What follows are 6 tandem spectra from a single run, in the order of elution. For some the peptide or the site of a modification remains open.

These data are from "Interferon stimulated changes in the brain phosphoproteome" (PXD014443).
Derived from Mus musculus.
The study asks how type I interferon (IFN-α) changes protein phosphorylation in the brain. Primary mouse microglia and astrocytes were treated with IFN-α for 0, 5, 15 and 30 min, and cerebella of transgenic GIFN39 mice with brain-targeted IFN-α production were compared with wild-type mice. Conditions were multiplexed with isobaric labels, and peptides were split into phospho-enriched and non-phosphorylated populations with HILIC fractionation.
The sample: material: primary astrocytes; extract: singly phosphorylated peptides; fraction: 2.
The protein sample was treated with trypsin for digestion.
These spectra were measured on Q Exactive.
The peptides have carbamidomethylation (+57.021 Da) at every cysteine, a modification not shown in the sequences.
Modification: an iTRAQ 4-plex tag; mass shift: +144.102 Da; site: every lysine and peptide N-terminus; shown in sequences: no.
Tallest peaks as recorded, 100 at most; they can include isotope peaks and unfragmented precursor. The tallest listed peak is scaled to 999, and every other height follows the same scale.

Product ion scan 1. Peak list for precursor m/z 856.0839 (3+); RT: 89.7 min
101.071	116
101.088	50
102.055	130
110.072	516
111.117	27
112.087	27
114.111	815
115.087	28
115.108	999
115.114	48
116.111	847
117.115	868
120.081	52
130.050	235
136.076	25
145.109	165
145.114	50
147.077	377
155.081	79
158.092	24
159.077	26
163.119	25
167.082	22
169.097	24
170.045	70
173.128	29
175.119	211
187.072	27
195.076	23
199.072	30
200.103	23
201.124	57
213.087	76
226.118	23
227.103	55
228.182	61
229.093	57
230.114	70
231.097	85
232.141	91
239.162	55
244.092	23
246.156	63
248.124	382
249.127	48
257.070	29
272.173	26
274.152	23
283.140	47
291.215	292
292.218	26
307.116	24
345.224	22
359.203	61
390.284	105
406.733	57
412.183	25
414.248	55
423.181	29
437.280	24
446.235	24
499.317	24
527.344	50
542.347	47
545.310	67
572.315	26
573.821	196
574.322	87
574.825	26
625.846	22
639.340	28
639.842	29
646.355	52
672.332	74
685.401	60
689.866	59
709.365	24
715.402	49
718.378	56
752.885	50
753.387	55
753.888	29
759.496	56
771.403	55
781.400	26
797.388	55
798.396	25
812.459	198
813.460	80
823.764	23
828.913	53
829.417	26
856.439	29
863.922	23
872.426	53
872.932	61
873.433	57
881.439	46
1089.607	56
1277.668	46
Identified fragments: y1 +Q = 147.077, y2 +T = 248.124, b1 +T = 246.156, b4 +LQK = 759.496, b7 +SEN = 1089.607, b7^2+ = 545.310, b8^2+ +G = 573.821, b9 +M = 1277.668, b9^2+ = 639.340, b10^2+ +T = 689.866, b11^2+ +G = 718.378, y1-NH3 = 130.050, y2-H2O = 230.114, y2-NH3 = 231.097, b11-H2O^2+ = 709.365, b12-H3PO4^2+ = 752.885, imm. Q = 101.071, imm. E = 102.055, intact tag = 145.109, reporter = 114.111, reporter = 115.108, reporter = 115.114, reporter = 116.111, reporter = 117.115, y2 isotope = 249.127, b8^2+ isotope = 574.322, b8^2+ 2nd isotope = 574.825, b9^2+ isotope = 639.842, b12-H3PO4^2+ isotope = 753.387, b12-H3PO4^2+ 2nd isotope = 753.888
Call: TLQKSENGMTGS[Phospho]TSSLNNVTQ via the M+1 peak [about even] or TLQKSENGMTGS[Phospho]TSSLNN[Deamidated]VTQ [less likely] or TLQKSENGMTGSTSS[Phospho]LNNVTQ via the M+1 peak [less likely] or TLQKSENGMTGS[Phospho]TSSLN[Deamidated]NVTQ [less likely]

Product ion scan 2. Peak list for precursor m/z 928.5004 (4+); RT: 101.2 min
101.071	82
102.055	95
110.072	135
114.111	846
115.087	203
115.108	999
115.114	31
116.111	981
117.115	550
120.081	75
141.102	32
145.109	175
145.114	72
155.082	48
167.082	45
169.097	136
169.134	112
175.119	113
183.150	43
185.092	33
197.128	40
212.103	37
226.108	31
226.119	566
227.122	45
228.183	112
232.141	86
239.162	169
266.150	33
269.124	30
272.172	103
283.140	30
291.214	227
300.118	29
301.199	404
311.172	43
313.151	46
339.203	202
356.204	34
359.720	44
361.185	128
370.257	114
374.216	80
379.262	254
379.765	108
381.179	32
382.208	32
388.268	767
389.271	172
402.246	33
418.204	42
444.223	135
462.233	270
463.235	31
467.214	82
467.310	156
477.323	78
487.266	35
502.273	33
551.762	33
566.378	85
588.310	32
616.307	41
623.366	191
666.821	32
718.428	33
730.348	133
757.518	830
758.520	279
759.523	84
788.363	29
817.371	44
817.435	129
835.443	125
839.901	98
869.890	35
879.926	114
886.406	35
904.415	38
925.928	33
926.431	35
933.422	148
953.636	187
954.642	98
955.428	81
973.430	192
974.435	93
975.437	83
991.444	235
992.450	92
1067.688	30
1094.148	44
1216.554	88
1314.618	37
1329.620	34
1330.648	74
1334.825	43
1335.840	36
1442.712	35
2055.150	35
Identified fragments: y1 +K = 291.214, y2 +P = 388.268, y4 +PK = 757.518, y4^2+ = 379.262, y6 +PV = 953.636, y6^2+ = 477.323, y7 +N = 1067.688, y10 +PAV = 1334.825, b1 +S = 232.141, b2 +E = 361.185, b3 +T = 462.233, b5 +PG = 616.307, b6 +N = 730.348, b7 +S = 817.371, b8 +S = 904.415, b9 +S = 991.444, b11 +PQ = 1216.554, b13 +LL = 1442.712, y2-H2O = 370.257, y15-H2O = 2055.150, b3-H2O = 444.223, b8-H2O = 886.406, b9-H2O = 973.430, a5 = 588.310, int PA-CO = 141.102, int PG = 155.082, int SP-H2O = 167.082, int PA = 169.097, int PV-CO = 169.134, int SP = 185.092, int PV = 197.128, int NP = 212.103, int PQ = 226.119, int PGN = 269.124, int VNP = 311.172, int SPQ = 313.151, int PQL = 339.203, int PDPA = 381.179, int PAVN = 382.208, int PPK = 467.310, int PVPK = 566.378, imm. Q = 101.071, imm. E = 102.055, intact tag = 145.109, reporter = 114.111, reporter = 115.108, reporter = 115.114, reporter = 116.111, reporter = 117.115, int PQ isotope = 227.122, y4^2+ isotope = 379.765, y2 isotope = 389.271, b3 isotope = 463.235, y4 isotope = 758.520, y4 2nd isotope = 759.523, y6 isotope = 954.642, b9-H2O isotope = 974.435, b9-H2O 2nd isotope = 975.437, b9 isotope = 992.450, y10 isotope = 1335.840
Call: SETPGNSSSPQLLPPKSS[Phospho]PDPAVNPVPKPK via the M+2 peak [more likely than not] or SETPGNSSSPQLLPPKS[Phospho]SPDPAVNPVPKPK via the M+2 peak [less likely]
The doubt is over which residue is modified.

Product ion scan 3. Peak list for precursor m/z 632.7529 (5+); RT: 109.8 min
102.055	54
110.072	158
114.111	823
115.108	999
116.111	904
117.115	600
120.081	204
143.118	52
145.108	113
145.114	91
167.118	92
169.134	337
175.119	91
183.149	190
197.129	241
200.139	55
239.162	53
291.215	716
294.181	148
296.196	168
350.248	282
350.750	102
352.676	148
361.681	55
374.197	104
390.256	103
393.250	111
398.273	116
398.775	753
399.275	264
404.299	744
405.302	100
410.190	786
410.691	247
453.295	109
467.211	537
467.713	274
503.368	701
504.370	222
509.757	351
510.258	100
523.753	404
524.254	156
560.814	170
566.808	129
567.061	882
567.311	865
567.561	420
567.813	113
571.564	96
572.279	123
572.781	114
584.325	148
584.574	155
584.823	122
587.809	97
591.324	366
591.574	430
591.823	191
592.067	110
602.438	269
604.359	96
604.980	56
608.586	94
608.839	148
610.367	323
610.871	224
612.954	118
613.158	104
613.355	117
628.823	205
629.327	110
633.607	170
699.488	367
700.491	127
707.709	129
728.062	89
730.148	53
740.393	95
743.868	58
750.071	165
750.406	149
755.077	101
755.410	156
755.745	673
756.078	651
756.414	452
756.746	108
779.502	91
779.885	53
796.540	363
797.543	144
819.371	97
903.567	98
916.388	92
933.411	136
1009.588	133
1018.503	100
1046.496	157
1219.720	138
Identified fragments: y1 +K = 291.215, y2 +I = 404.299, y3 +V = 503.368, y4 +V = 602.438, y5 +P = 699.488, y5^2+ = 350.248, y6 +P = 796.540, y6^2+ = 398.775, b5^2+ = 352.676, b6 +D = 819.371, b6^2+ = 410.190, b7 +N = 933.411, b7^2+ = 467.211, b8 +L = 1046.496, b8^2+ = 523.753, b9^2+ +P = 572.279, b10^2+ +L = 628.823, b12^2+ +TE = 743.868, b15^3+ +AVR = 604.980, b17^3+ +PK = 728.062, b7-NH3 = 916.388, a8 = 1018.503, p-H3PO4^5+ = 612.954, int PV-CO = 169.134, int PV = 197.129, int PPV = 294.181, int PVV = 296.196, int PPVV = 393.250, imm. E = 102.055, intact tag = 145.108, reporter = 114.111, reporter = 115.108, reporter = 116.111, reporter = 117.115, y5^2+ isotope = 350.750, y6^2+ isotope = 399.275, y2 isotope = 405.302, b6^2+ isotope = 410.691, b7^2+ isotope = 467.713, y3 isotope = 504.370, b8^2+ isotope = 524.254, b9^2+ isotope = 572.781, p-H3PO4^5+ isotope = 613.158, p-H3PO4^5+ 2nd isotope = 613.355, b10^2+ isotope = 629.327, y5 isotope = 700.491, y6 isotope = 797.543
Call: SSNRDDNLPLTEAVRPKT[Phospho]PPVVIK via the M+1 peak [more likely than not] or SSNRDDNLPLT[Phospho]EAVRPKTPPVVIK via the M+1 peak [less likely]
The doubt is over which residue is modified.

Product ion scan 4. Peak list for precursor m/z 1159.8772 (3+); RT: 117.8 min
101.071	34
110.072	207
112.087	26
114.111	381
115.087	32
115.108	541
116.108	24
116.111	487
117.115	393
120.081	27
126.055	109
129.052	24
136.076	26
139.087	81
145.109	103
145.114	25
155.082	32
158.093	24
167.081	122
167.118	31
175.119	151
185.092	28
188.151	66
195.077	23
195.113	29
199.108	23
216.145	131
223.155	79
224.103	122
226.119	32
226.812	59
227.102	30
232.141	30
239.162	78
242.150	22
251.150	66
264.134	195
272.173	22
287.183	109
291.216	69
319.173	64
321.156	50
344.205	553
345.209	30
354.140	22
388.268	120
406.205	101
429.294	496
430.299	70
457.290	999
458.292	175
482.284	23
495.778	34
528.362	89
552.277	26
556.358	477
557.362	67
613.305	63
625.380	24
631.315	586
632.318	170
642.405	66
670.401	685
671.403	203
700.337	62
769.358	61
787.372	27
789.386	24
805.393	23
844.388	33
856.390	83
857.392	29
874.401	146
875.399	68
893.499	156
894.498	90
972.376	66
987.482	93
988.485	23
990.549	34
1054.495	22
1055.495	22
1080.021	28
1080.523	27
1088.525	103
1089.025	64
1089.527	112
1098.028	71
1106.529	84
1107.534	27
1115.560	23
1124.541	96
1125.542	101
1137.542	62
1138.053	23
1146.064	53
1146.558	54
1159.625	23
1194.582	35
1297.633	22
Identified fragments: y1 +R = 175.119, y2 +G = 232.141, y3 +S = 319.173, y4 +S = 406.205, y6 +PQ = 631.315, y9 +SSS[Phospho] = 972.376, b1 +A = 216.145, b2 +A = 287.183, b3 +G = 344.205, b4 +L = 457.290, b5 +V = 556.358, b6 +N = 670.401, b10 = 1088.525, y1-NH3 = 158.093, y6-H2O = 613.305, y7-H3PO4 = 700.337, y8-H3PO4 = 787.372, y9-H3PO4 = 874.401, y10-H3PO4 = 987.482, y11-H3PO4 = 1124.541, y21-H3PO4^2+ = 1146.064, y22-H3PO4^2+ = 1194.582, b9-H3PO4 = 893.499, b10-H3PO4 = 990.549, a1 = 188.151, a4 = 429.294, a5 = 528.362, a6 = 642.405, int PG = 155.082, int PP-CO = 167.118, int PP = 195.113, int PT = 199.108, int IH-CO = 223.155, int PQ = 226.119, int AGL = 242.150, int IH = 251.150, int PPTQQ = 552.277, imm. Q = 101.071, imm. H = 110.072, imm. R-NH3 = 112.087, imm. Y = 136.076, intact tag = 145.109, reporter = 114.111, reporter = 115.108, reporter = 116.108, reporter = 116.111, reporter = 117.115, b3 isotope = 345.209, a4 isotope = 430.299, b4 isotope = 458.292, b5 isotope = 557.362, y6 isotope = 632.318, b6 isotope = 671.403, y9-H3PO4 isotope = 875.399, b9-H3PO4 isotope = 894.498, y10-H3PO4 isotope = 988.485, b10 isotope = 1089.527, y11-H3PO4 isotope = 1125.542, y21-H3PO4^2+ isotope = 1146.558
Call: AAGLVNPGS[Phospho]PPPPTQQNQYIHISSS[Phospho]PQSSGR via the M+1 peak [highly likely]

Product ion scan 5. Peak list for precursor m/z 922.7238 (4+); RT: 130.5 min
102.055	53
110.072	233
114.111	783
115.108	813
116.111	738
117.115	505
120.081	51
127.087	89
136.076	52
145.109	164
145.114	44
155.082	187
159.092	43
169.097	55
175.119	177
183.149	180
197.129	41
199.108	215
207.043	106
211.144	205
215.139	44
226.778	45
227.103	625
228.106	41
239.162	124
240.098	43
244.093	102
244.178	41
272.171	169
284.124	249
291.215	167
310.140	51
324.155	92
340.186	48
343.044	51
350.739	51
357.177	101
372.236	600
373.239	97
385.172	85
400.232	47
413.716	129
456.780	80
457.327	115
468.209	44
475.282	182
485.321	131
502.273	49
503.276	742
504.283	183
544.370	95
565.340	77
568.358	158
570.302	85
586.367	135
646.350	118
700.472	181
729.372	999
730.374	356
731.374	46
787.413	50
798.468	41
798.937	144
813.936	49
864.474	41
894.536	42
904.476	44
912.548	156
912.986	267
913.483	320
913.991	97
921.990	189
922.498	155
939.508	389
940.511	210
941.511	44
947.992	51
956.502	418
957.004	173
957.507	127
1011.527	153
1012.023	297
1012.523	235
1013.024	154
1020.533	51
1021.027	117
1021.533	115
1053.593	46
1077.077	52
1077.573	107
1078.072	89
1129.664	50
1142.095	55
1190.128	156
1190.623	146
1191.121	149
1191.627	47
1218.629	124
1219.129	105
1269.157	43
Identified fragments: y1 +R = 175.119, y2 +P = 272.171, y3 +K = 544.370, y4 +R = 700.472, y4^2+ = 350.739, y6 +PD = 912.548, y6^2+ = 456.780, b1 +V = 244.178, b2 +Q = 372.236, b3 +M = 503.276, b5 +PE = 729.372, b7 +PL = 939.508, y5-NH3 = 798.468, y6-H2O = 894.536, y13-H3PO4^2+ = 813.936, y15-H3PO4^2+ = 912.986, y16-H3PO4^2+ = 956.502, y17-H3PO4^2+ = 1020.533, y18-H3PO4^2+ = 1077.077, y20-H3PO4^2+ = 1190.128, y21-H3PO4^2+ = 1218.629, y22-H3PO4^2+ = 1269.157, a3 = 475.282, int GP-CO = 127.087, int GP = 155.082, int PL-CO = 183.149, int LT-H2O = 197.129, int PT = 199.108, int PL = 211.144, int LT = 215.139, int PE = 227.103, int GPE = 284.124, int PEP = 324.155, int EPL = 340.186, int TGPE = 385.172, imm. E = 102.055, intact tag = 145.109, reporter = 114.111, reporter = 115.108, reporter = 116.111, reporter = 117.115, int PE isotope = 228.106, b2 isotope = 373.239, b3 isotope = 504.283, b5 isotope = 730.374, b5 2nd isotope = 731.374, y15-H3PO4^2+ isotope = 913.483, y15-H3PO4^2+ 2nd isotope = 913.991, b7 isotope = 940.511, b7 2nd isotope = 941.511, y16-H3PO4^2+ isotope = 957.004, y16-H3PO4^2+ 2nd isotope = 957.507, y17-H3PO4^2+ isotope = 1021.027, y17-H3PO4^2+ 2nd isotope = 1021.533, y18-H3PO4^2+ isotope = 1077.573, y18-H3PO4^2+ 2nd isotope = 1078.072, y20-H3PO4^2+ isotope = 1190.623, y20-H3PO4^2+ 2nd isotope = 1191.121, y20-H3PO4^2+ 3rd isotope = 1191.627, y21-H3PO4^2+ isotope = 1219.129
Call: VQMPEPLLTGPEIQSPTSTEQSVT[Phospho]PDRKPR via the M+1 peak [about even] or VQMPEPLLTGPEIQSPTSTEQS[Phospho]VTPDRKPR via the M+1 peak [less likely] or VQMPEPLLTGPEIQSPTS[Phospho]TEQSVTPDRKPR via the M+1 peak [less likely] or VQMPEPLLTGPEIQSPTST[Phospho]EQSVTPDRKPR via the M+1 peak [less likely]
The doubt is over which residue is modified.

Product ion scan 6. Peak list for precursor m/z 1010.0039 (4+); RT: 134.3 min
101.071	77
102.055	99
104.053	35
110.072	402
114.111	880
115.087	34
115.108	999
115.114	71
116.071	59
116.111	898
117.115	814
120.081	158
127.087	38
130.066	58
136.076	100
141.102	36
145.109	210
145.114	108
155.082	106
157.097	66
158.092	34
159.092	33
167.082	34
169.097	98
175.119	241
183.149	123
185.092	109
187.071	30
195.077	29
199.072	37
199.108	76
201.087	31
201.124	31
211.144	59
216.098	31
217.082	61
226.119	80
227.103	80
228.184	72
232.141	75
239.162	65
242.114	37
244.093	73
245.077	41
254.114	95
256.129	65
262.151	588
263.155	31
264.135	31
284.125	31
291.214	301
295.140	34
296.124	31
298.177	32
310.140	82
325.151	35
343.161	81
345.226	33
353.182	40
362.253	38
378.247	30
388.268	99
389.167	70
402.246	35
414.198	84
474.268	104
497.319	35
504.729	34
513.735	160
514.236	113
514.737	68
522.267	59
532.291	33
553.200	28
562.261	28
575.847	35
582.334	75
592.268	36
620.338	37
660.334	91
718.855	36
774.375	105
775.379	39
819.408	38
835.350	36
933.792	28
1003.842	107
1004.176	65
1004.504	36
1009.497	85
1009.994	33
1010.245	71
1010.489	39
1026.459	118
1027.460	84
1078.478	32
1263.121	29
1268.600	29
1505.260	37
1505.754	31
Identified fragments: y1 +R = 175.119, y2 +S = 262.151, y5 +SQD = 592.268, y7 +NE = 835.350, y11^2+ = 718.855, y19^2+ = 1263.121, b1 +S = 232.141, b2 +L = 345.226, b3 +E = 474.268, b5 +GE = 660.334, b6 +N = 774.375, b8 +HD = 1026.459, b8^2+ = 513.735, b9^2+ +P = 562.261, y1-NH3 = 158.092, b8-H2O^2+ = 504.729, int PLS = 298.177, imm. Q = 101.071, imm. E = 102.055, imm. M = 104.053, imm. H = 110.072, intact tag = 145.109, reporter = 114.111, reporter = 115.108, reporter = 115.114, reporter = 116.111, reporter = 117.115, y2 isotope = 263.155, b8^2+ isotope = 514.236, b8^2+ 2nd isotope = 514.737, b6 isotope = 775.379, b8 isotope = 1027.460
Call: SLEGENHDPLSSVVKEEQMAESKLENESQDSR via the M+3 peak [almost certain]